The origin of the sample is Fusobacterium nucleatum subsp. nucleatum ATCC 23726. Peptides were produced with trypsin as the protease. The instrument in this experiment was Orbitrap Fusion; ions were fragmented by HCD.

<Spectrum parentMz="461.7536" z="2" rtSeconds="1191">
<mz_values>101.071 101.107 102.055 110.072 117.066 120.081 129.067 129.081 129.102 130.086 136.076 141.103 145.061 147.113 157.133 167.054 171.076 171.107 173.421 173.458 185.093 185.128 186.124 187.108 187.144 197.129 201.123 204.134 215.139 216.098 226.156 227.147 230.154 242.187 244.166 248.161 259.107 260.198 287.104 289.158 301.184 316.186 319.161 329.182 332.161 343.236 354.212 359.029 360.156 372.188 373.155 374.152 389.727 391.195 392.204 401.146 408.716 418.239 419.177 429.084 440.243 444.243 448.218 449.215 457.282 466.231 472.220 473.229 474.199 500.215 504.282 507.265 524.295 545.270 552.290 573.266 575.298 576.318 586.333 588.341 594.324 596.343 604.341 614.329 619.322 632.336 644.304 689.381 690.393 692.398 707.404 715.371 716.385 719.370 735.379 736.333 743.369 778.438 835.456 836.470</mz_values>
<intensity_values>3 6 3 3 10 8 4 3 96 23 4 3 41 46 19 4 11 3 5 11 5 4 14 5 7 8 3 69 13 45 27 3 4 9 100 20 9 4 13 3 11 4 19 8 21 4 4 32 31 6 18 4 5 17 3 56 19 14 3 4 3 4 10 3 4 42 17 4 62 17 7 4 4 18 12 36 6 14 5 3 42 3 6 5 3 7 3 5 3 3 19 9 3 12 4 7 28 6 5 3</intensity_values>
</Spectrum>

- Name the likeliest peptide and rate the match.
  * SGAIKFN[Deamidated]GK (very high)

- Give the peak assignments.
  147.113: y1
204.134: y2
319.161: y3
466.231: y4
594.324: y5
707.404: y6
354.212: y6++
778.438: y7
389.727: y7++
835.456: y8
418.239: y8++
145.061: b2
216.098: b3
329.182: b4
457.282: b5
604.341: b6
719.370: b7
129.102: y1-H2O
130.086: y1-NH3
186.124: y2-H2O
187.108: y2-NH3
448.218: y4-H2O
289.158: y5-NH3++
586.333: b6-H2O
117.066: a2
391.195: internal KFN[Deamidated]
504.282: internal IKFN[Deamidated]
101.107: imm K
120.081: imm F

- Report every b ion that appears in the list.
  b2, b3, b4, b5, b6 and b7.

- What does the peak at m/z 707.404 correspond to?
  The ion at m/z 707.404 is y6, corresponding to the last 6 residues (IKFNGK), charge 1+.

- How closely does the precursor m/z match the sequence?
  Calculated m/z 461.7533 implies an error of +0.7 ppm.